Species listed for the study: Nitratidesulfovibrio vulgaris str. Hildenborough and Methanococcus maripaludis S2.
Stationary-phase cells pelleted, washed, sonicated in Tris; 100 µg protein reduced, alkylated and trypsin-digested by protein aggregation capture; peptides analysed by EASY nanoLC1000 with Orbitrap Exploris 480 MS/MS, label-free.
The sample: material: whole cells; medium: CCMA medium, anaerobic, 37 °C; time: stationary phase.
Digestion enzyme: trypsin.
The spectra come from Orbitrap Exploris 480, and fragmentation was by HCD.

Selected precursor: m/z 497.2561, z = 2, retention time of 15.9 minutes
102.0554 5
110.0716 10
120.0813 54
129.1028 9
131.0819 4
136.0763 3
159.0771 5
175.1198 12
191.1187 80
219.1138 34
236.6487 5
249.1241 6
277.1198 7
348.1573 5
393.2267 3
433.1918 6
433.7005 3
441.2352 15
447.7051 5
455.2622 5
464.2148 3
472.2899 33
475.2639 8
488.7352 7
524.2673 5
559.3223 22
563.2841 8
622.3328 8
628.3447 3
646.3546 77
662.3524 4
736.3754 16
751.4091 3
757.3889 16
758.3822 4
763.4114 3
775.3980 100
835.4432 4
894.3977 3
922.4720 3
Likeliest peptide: AFESSPSLR
Probability: 99%
Calculated mass: 992.4927 Da
Precursor error: +5.0 ppm
Bonds covered: 6 of 8
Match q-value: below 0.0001
Organism: Nitratidesulfovibrio vulgaris
What each peak is: 102.0554 = E immonium, 120.0813 = F immonium, 175.1198 = y1, 191.1187 = a2, 219.1138 = b2, 236.6487 = y4(2+), 249.1241 = int. FE-CO, 277.1198 = int. FE, 348.1573 = b3, 455.2622 = y4-NH3, 472.2899 = y4, 559.3223 = y5, 628.3447 = y6-H2O, 646.3546 = y6, 757.3889 = y7-H2O, 775.3980 = y7, 922.4720 = y8